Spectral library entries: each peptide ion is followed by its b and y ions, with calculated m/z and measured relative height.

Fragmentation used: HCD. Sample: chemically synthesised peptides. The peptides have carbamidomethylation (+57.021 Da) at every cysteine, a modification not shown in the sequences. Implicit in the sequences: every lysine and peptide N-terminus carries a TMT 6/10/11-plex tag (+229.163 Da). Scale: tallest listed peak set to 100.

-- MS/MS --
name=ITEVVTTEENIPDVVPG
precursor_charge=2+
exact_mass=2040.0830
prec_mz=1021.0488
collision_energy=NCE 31
|| Mass || Height || assignment ||
|| 173.092 || 100 || y2 ||
|| 272.160 || 25 || y3 ||
|| 343.254 || 12 || b1 ||
|| 573.345 || 13 || b3 ||
|| 583.309 || 13 || y6 ||
|| 672.413 || 37 || b4 ||
|| 771.481 || 82 || b5 ||
|| 872.529 || 54 || b6 ||
|| 973.577 || 25 || b7 ||
|| 1102.619 || 27 || b8 ||
|| 1231.662 || 34 || b9 ||
|| 1345.705 || 89 || b10 ||
|| 1458.789 || 100 || b11 ||

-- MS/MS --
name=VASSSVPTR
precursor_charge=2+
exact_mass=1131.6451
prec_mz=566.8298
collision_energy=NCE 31
|| Mass || Height || assignment ||
|| 175.119 || 49 || y1 ||
|| 329.239 || 39 || b1 ||
|| 373.219 || 18 || y3 ||
|| 400.276 || 14 || b2 ||
|| 472.288 || 6 || y4 ||
|| 487.308 || 7 || b3 ||
|| 559.320 || 12 || y5 ||
|| 574.340 || 9 || b4 ||
|| 646.352 || 10 || y6 ||
|| 661.372 || 58 || b5 ||
|| 733.384 || 31 || y7 ||
|| 760.440 || 100 || b6 ||
|| 804.421 || 99 || y8 ||
|| 857.493 || 5 || b7 ||
|| 958.541 || 29 || b8 ||

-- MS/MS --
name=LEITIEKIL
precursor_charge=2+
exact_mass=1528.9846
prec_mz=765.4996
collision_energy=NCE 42
|| Mass || Height || assignment ||
|| 343.254 || 51 || b1 ||
|| 472.297 || 100 || b2 ||
|| 585.381 || 48 || b3 ||
|| 602.444 || 28 || y3 ||
|| 643.410 || 38 || b7(2+) ||
|| 686.429 || 58 || b4 ||
|| 699.952 || 8 || b8(2+) ||
|| 731.486 || 24 || y4 ||
|| 799.513 || 22 || b5 ||
|| 844.570 || 17 || y5 ||
|| 928.555 || 40 || b6 ||
|| 945.618 || 33 || y6 ||
|| 1058.702 || 15 || y7 ||
|| 1187.745 || 15 || y8 ||

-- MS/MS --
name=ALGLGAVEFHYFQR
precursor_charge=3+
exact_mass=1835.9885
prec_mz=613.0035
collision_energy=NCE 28
|| Mass || Height || assignment ||
|| 175.119 || 26 || y1 ||
|| 375.688 || 46 || y5(2+) ||
|| 449.222 || 38 || y6(2+) ||
|| 450.246 || 31 || y3 ||
|| 471.313 || 10 || b3 ||
|| 513.743 || 18 || y7(2+) ||
|| 563.277 || 21 || y8(2+) ||
|| 584.397 || 12 || b4 ||
|| 612.851 || 87 || b10(2+) ||
|| 627.307 || 8 || y10(2+) ||
|| 641.418 || 42 || b5 ||
|| 694.382 || 17 || b11(2+) ||
|| 712.456 || 100 || b6 ||
|| 750.368 || 69 || y5 ||
|| 811.524 || 35 || b7 ||
|| 831.946 || 15 || b13(2+) ||
|| 897.437 || 47 || y6 ||
|| 940.567 || 53 || b8 ||
|| 1026.479 || 42 || y7 ||
|| 1087.635 || 29 || b9 ||

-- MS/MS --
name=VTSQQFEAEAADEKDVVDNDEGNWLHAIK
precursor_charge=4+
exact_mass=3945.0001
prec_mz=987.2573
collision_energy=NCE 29
|| Mass || Height || assignment ||
|| 329.239 || 24 || b1 ||
|| 349.232 || 71 || y4(2+) ||
|| 376.276 || 62 || y1 ||
|| 405.774 || 14 || y5(2+) ||
|| 430.286 || 10 || b2 ||
|| 489.360 || 52 || y2 ||
|| 498.813 || 10 || y6(2+) ||
|| 517.318 || 5 || b3 ||
|| 560.397 || 86 || y3 ||
|| 584.345 || 14 || y8(2+) ||
|| 645.377 || 14 || b4 ||
|| 648.867 || 19 || y9(2+) ||
|| 697.456 || 100 || y4 ||
|| 763.402 || 24 || y11(2+) ||
|| 771.086 || 10 || y16(3+) ||
|| 773.435 || 19 || b5 ||
|| 810.540 || 33 || y5 ||
|| 814.101 || 19 || y17(3+) ||
|| 870.449 || 10 || y13(2+) ||
|| 919.984 || 10 || y14(2+) ||
|| 920.504 || 19 || b6 ||
|| 997.018 || 19 || b14(2+) ||
|| 1049.547 || 14 || b7 ||
|| 1054.531 || 33 || b15(2+) ||
|| 1104.065 || 24 || b16(2+) ||
|| 1120.584 || 14 || b8 ||
|| 1129.544 || 24 || b26(3+) ||
|| 1153.223 || 24 || b27(3+) ||
|| 1153.599 || 48 || b17(2+) ||
|| 1206.597 || 10 || y28(3+) ||
|| 1211.113 || 38 || b18(2+) ||
|| 1249.626 || 14 || b9 ||
|| 1268.134 || 10 || b19(2+) ||
|| 1325.648 || 38 || b20(2+) ||
|| 1390.169 || 14 || b21(2+) ||
|| 1391.700 || 5 || b11 ||
|| 1413.719 || 10 || y21(2+) ||
|| 1418.680 || 10 || b22(2+) ||
|| 1475.701 || 33 || b23(2+) ||
|| 1506.727 || 19 || b12 ||
|| 1568.741 || 14 || b24(2+) ||
|| 1625.283 || 14 || b25(2+) ||

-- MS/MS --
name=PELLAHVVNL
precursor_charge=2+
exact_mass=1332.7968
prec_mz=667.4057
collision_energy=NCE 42
|| Mass || Height || assignment ||
|| 246.145 || 2 || y2 ||
|| 445.768 || 25 || b6(2+) ||
|| 456.266 || 9 || b2 ||
|| 495.303 || 3 || b7(2+) ||
|| 569.350 || 21 || b3 ||
|| 682.434 || 41 || b4 ||
|| 753.471 || 100 || b5 ||
|| 890.530 || 5 || b6 ||

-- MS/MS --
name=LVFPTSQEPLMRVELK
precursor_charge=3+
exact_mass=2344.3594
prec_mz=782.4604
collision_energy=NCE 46
|| Mass || Height || assignment ||
|| 343.254 || 100 || b1 ||
|| 376.276 || 21 || y1 ||
|| 437.290 || 2 || y5(2+) ||
|| 442.323 || 65 || b2 ||
|| 489.360 || 18 || y2 ||
|| 589.391 || 41 || b3 ||
|| 607.878 || 11 || y8(2+) ||
|| 618.402 || 13 || y3 ||
|| 717.471 || 11 || y4 ||
|| 779.945 || 2 || y11(2+) ||
|| 787.492 || 5 || b5 ||
|| 830.469 || 2 || y12(2+) ||
|| 873.572 || 1 || y5 ||
|| 874.524 || 3 || b6 ||
|| 878.995 || 4 || y13(2+) ||
|| 952.529 || 1 || y14(2+) ||
|| 1002.582 || 2 || b7 ||
|| 1004.612 || 1 || y6 ||
|| 1131.625 || 3 || b8 ||
|| 1214.749 || 7 || y8 ||
|| 1343.792 || 1 || y9 ||
|| 1558.882 || 1 || y11 ||
|| 1756.983 || 3 || y13 ||

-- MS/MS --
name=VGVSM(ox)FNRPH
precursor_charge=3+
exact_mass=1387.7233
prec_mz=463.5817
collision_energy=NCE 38
|| Mass || Height || assignment ||
|| 156.077 || 27 || y1 ||
|| 253.130 || 26 || y2 ||
|| 329.239 || 21 || b1 ||
|| 335.675 || 8 || y5(2+) ||
|| 386.260 || 100 || b2 ||
|| 409.231 || 11 || y3 ||
|| 485.328 || 70 || b3 ||
|| 523.274 || 44 || y4 ||
|| 568.808 || 3 || b8(2+) ||
|| 572.361 || 53 || b4 ||
|| 670.342 || 45 || y5 ||
|| 719.396 || 5 || b5 ||

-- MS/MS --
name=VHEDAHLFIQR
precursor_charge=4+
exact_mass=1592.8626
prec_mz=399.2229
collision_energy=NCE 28
|| Mass || Height || assignment ||
|| 175.119 || 15 || y1 ||
|| 208.634 || 2 || y3(2+) ||
|| 233.652 || 21 || b2(2+) ||
|| 282.169 || 5 || y4(2+) ||
|| 298.174 || 7 || b3(2+) ||
|| 303.178 || 33 || y2 ||
|| 306.826 || 27 || b6(3+) ||
|| 329.239 || 23 || b1 ||
|| 338.711 || 5 || y5(2+) ||
|| 344.521 || 7 || b7(3+) ||
|| 355.687 || 30 || b4(2+) ||
|| 391.206 || 21 || b5(2+) ||
|| 393.543 || 5 || b8(3+) ||
|| 407.240 || 10 || y6(2+) ||
|| 416.262 || 80 || y3 ||
|| 422.551 || 3 || y10(3+) ||
|| 442.759 || 7 || y7(2+) ||
|| 459.735 || 100 || b6(2+) ||
|| 466.298 || 10 || b2 ||
|| 500.272 || 7 || y8(2+) ||
|| 516.277 || 16 || b7(2+) ||
|| 563.330 || 62 || y4 ||
|| 564.793 || 8 || y9(2+) ||
|| 589.811 || 3 || b8(2+) ||
|| 595.340 || 1 || b3 ||
|| 676.414 || 12 || y5 ||
|| 710.367 || 10 || b4 ||
|| 781.404 || 26 || b5 ||